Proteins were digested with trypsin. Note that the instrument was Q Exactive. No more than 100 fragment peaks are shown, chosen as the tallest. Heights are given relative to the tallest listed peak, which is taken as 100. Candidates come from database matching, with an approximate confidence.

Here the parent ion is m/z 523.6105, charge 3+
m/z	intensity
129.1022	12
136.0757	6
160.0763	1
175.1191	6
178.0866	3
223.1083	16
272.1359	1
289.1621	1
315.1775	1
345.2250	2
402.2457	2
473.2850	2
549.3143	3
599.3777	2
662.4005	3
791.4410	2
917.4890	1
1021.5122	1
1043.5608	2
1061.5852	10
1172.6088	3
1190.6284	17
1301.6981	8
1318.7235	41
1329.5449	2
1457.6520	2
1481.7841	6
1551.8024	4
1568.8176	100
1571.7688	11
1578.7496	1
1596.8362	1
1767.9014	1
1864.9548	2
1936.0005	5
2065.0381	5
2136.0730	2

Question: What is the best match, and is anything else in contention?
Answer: SYKENRELFINR (confident, 99%)

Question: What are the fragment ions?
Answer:
precursor 1568.8176
y10 1318.7235
y9 1190.6284
a2 223.1083
y8 1061.5852
y10-NH3 1301.6981
Imm-Y 136.0757
y1 175.1191
y11 1481.7841
y4 549.3143
y9-H2O 1172.6088
y5 662.4005
y6 791.4410
y3 402.2457
y2-NH3 272.1359
y2 289.1621